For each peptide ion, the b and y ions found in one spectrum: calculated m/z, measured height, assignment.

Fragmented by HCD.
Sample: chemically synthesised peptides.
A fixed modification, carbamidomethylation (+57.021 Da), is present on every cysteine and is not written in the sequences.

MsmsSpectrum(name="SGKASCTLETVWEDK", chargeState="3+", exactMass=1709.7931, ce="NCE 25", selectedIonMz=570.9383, moz=[147.113, 262.140, 273.156, 296.131, 338.669, 344.193, 346.655, 389.193, 391.182, 403.197, 431.225, 453.714, 467.719, 510.256, 518.242, 577.262, 591.255, 676.330, 692.303, 777.378, 805.387, 906.420, 934.430, 1019.504, 1035.478, 1120.552, 1134.546], ab=[5, 11, 4, 5, 2, 3, 20, 26, 12, 9, 5, 5, 19, 5, 6, 68, 13, 28, 70, 74, 25, 100, 11, 16, 4, 2, 1], assignment=["y1", "y2", "b3", "b6++", "y5++", "b4", "b7++", "y6++", "y3", "b8++", "b5", "y7++", "b9++", "y8++", "b10++", "y4", "b6", "y5", "b7", "y6", "b8", "y7", "b9", "y8", "b10", "y9", "b11"])

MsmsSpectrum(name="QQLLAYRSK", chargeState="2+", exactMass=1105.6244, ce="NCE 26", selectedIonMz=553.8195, moz=[147.113, 234.145, 257.124, 369.219, 370.208, 390.246, 425.761, 480.767, 483.293, 489.790, 553.309, 554.330, 624.346, 737.430, 850.515, 978.573], ab=[3, 3, 12, 3, 6, 5, 4, 8, 2, 3, 56, 100, 28, 26, 24, 1], assignment=["y1", "y2", "b2", "y6++", "b3", "y3", "y7++", "b8++", "b4", "y8++", "y4", "b5", "y5", "y6", "y7", "y8"])

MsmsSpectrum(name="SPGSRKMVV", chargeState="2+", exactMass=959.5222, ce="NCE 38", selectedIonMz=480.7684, moz=[118.086, 185.092, 217.155, 242.114, 307.174, 360.215, 372.695, 388.726, 422.229, 437.252, 476.290, 485.247, 613.342, 632.391, 719.423, 744.382, 776.445, 843.451, 873.497], ab=[10, 19, 13, 4, 3, 1, 20, 3, 7, 43, 2, 5, 19, 8, 14, 22, 100, 6, 16], assignment=["y1", "b2", "y2", "b3", "b6++", "y6++", "b7++", "y7++", "b8++", "y8++", "y4", "b5", "b6", "y5", "y6", "b7", "y7", "b8", "y8"])

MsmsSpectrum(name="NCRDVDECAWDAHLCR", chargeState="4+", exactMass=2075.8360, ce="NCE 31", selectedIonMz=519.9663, moz=[175.119, 273.608, 275.081, 293.150, 319.817, 328.668, 335.150, 380.656, 386.182, 396.839, 431.182, 445.177, 448.234, 479.222, 514.740, 546.209, 585.293, 594.755, 601.595, 645.277, 654.938, 656.330, 659.277, 716.790, 760.304, 771.357, 889.347, 957.436, 1028.473, 1049.378, 1120.415], ab=[15, 17, 3, 19, 2, 40, 28, 19, 45, 6, 9, 8, 51, 89, 100, 50, 54, 69, 10, 24, 14, 62, 18, 17, 56, 92, 32, 49, 17, 3, 2], assignment=["y1", "b4++", "b2", "y4++", "y7+++", "y5++", "y2", "b6++", "y6++", "y9+++", "b3", "b7++", "y3", "y7++", "y8++", "b4", "y4", "y9++", "y14+++", "b5", "y15+++", "y5", "y10++", "y11++", "b6", "y6", "b7", "y7", "y8", "b8", "b9"])

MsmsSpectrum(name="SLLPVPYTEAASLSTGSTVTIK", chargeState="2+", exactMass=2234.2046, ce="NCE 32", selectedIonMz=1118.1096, moz=[147.113, 201.123, 260.197, 314.207, 361.245, 411.260, 460.313, 510.329, 561.361, 648.393, 705.414, 733.391, 806.462, 863.449, 893.494, 912.983, 961.509, 1006.578, 1018.052, 1093.610, 1164.647, 1235.684, 1364.727, 1465.774, 1628.838, 1725.891, 1824.959, 1922.012], ab=[11, 100, 8, 50, 27, 57, 10, 19, 9, 6, 23, 3, 28, 72, 77, 4, 11, 34, 8, 66, 50, 36, 26, 33, 11, 99, 5, 15], assignment=["y1", "b2", "y2", "b3", "y3", "b4", "y4", "b5", "y5", "y6", "y7", "y15++", "y8", "y17++", "y9", "y18++", "y19++", "y10", "y20++", "y11", "y12", "y13", "y14", "y15", "y16", "y17", "y18", "y19"])